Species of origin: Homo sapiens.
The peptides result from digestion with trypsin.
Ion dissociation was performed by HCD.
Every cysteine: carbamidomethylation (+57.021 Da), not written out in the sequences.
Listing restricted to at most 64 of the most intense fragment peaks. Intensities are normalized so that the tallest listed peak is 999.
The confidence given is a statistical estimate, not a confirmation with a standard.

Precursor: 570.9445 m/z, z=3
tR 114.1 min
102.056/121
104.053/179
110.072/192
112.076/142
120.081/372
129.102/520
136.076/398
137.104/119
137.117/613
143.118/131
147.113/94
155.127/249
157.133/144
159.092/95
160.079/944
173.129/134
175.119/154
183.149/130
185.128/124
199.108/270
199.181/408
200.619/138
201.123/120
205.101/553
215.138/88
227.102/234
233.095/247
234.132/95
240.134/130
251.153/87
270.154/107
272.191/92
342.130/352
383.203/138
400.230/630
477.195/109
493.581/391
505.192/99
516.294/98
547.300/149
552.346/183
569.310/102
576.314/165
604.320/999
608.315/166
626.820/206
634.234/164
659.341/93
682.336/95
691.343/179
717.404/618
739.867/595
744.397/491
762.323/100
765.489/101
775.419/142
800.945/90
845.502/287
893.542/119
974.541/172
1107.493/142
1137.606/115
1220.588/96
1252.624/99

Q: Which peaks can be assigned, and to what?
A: {"y6": 604.32, "y4": 400.23, "y7": 717.40, "y13 2+": 739.87, "a2": 205.10, "imm(Y)": 136.08, "y13 3+": 493.58, "imm(F)": 120.08, "int PED": 342.13, "y8": 845.50, "int TP": 199.11, "b2": 233.10, "int PE": 227.10, "y11 2+": 626.82, "y12 2+": 691.34, "imm(M)": 104.05, "y9": 974.54, "int PEDYE": 634.23, "y1": 175.12, "y5": 547.30, "b9": 1107.49, "y4 2+": 200.62, "y4-NH3": 383.20, "imm(E)": 102.06, "y10": 1137.61, "y10 2+": 569.31, "int PEDY": 505.19, "y11": 1252.62, "y12-H2O 2+": 682.34}

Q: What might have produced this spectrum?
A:
1. MTPEDYEKLGFPGAR | 99%